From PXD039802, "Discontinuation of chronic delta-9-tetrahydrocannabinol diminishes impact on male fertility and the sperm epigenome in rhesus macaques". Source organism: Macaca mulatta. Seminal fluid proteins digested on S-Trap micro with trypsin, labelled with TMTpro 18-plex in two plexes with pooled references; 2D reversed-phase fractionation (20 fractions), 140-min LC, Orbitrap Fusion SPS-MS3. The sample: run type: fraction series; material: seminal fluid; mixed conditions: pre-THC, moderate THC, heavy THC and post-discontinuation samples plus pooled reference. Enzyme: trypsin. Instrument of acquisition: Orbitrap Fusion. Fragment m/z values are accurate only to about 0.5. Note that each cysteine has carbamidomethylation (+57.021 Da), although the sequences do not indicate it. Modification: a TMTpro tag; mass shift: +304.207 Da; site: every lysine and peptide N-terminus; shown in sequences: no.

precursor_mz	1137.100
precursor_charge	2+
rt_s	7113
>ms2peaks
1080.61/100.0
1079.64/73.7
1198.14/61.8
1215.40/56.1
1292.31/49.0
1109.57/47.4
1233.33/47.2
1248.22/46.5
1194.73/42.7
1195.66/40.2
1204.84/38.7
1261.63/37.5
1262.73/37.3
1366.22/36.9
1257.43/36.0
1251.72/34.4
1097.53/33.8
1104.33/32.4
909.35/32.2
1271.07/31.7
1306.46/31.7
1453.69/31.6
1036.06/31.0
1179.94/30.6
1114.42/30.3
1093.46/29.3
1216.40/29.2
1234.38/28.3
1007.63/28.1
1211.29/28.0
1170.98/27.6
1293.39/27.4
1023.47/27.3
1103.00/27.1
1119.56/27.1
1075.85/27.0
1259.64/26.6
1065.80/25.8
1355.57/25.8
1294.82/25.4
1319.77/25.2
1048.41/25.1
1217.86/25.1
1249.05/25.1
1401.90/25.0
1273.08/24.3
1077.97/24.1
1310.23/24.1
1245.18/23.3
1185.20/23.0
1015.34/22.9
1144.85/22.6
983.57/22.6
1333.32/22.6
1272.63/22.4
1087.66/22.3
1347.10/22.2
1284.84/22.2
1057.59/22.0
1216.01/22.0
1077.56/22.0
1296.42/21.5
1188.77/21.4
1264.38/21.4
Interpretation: NVIMFLGDGMGVSTVTATR
Est. probability: 0.60
Other contenders: none close
Measured neutral mass: 2272.185 Da
Peaks accounted for: 1079.64 -> y11 or b7, 1194.73 -> y12 or b8, 1251.72 -> y13 or b9